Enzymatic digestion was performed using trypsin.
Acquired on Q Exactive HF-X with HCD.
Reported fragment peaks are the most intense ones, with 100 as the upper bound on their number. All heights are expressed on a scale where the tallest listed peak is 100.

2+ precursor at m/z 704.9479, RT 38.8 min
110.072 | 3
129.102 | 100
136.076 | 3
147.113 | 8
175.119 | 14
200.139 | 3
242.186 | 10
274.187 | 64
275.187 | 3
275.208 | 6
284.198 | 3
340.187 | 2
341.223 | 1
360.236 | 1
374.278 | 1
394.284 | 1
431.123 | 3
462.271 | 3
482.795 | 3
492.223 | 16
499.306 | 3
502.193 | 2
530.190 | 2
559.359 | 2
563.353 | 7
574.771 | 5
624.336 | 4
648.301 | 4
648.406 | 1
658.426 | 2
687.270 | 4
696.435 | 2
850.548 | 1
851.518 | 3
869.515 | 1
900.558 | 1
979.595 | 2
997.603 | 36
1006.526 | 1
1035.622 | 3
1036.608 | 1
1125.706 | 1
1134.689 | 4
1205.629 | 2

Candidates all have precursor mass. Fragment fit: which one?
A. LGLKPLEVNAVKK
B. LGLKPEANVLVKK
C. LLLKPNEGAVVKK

The answer is A. Matched fragment ions of the b and y series: 16 for A, 12 for B and 6 for C.

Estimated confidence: 0.99
Fragment assignments: 129.102: y1-H2O, 997.603: y9, 147.113: y1, 563.353: y10^2, 275.208: y2, 624.336: PLEVNA internal, 1134.689: b11, 284.198: b3, 499.306: y9^2, 482.795: b9^2, 1035.622: b10, 658.426: y6, 340.187: PLE internal, 559.359: y5, 696.435: prec-NH3^2, 979.595: y9-H2O, 648.406: y12^2, 1125.706: y10, 900.558: y8, 374.278: y3, 394.284: b4-H2O, 850.548: b8